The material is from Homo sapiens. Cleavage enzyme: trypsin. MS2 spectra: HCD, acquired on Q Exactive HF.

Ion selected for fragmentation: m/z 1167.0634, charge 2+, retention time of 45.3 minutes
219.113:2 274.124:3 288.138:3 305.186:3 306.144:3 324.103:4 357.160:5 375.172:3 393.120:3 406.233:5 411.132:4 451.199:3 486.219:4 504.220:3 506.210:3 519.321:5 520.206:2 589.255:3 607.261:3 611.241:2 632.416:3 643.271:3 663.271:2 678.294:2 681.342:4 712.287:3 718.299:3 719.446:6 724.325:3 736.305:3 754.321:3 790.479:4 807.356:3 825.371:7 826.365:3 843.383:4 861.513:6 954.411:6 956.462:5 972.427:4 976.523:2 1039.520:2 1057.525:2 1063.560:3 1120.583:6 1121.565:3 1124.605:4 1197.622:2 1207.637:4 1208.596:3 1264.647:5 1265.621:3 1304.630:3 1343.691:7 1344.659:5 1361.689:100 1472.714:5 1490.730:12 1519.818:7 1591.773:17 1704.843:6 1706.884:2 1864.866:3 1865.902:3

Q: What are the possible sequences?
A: FASYC(cam)LTEPGSGSDAASLLTSAK
Est. probability: 99%

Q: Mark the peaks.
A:
m/z 305.19: y3
m/z 406.23: y4
m/z 519.32: y5
m/z 790.48: y8
m/z 861.51: y9
m/z 976.52: y10
m/z 1063.56: y11
m/z 1120.58: y12
m/z 1207.64: y13
m/z 1264.65: y14
m/z 1361.69: y15
m/z 681.34: y15²⁺
m/z 1490.73: y16
m/z 1591.77: y17
m/z 1704.84: y18
m/z 1864.87: y19
m/z 219.11: b2
m/z 306.14: b3
m/z 843.38: b7
m/z 972.43: b8
m/z 1343.69: y15-H2O
m/z 1344.66: y15-NH3
m/z 1472.71: y16-H2O
m/z 288.14: b3-H2O
m/z 451.20: b4-H2O
m/z 724.33: b6-H2O
m/z 825.37: b7-H2O
m/z 954.41: b8-H2O
m/z 274.12: int(C(cam)L)
m/z 324.10: int(YC(cam))
m/z 357.16: int(C(cam)LT-H2O)
m/z 375.17: int(C(cam)LT)
m/z 393.12: int(SYC(cam)-H2O)
m/z 411.13: int(SYC(cam))

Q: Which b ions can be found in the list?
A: b2, b3, b7 and b8.

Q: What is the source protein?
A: Isobutyryl-CoA dehydrogenase, mitochondrial (ACAD8, Q9UKU7), residues 155 to 177.

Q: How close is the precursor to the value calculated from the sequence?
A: Taking 1167.0519 as the calculated m/z, the error equals +9.8 ppm.